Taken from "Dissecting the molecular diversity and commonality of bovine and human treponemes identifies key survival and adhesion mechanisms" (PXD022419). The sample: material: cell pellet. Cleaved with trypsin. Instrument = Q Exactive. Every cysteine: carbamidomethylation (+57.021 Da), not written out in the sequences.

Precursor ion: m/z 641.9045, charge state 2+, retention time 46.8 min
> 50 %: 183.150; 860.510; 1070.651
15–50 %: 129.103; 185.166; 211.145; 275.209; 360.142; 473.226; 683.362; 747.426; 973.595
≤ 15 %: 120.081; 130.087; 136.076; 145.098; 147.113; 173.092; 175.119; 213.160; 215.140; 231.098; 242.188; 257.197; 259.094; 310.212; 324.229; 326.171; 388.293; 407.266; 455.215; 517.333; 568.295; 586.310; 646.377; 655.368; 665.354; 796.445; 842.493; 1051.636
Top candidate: VLPILTEEIKK (0.99)
Mods: none
Precursor error: +2.8 ppm
Matched intensity: 91%
Protein: Electron transfer flavoprotein subunit alpha (etfA, A0A0B7GWC8)
Residues the ladder does not order: V1-L2
Assigned peaks: LP-CO internal = 183.150, y7 = 860.510, y9 = 1070.651, LP internal = 211.145, a2 = 185.166, y1-H2O = 129.103, y6 = 747.426, y8 = 973.595, PILTEE internal = 683.362, LTEE internal = 473.226, y2 = 275.209, TEE internal = 360.142, LPI internal = 324.229, b2 = 213.160, y1 = 147.113, y1-NH3 = 130.087, y3 = 388.293, y5 = 646.377, IK internal = 242.188, TE internal = 231.098, y7-H2O = 842.493, LT internal = 215.140, y4 = 517.333, EE internal = 259.094, y2-H2O = 257.197, b3 = 310.212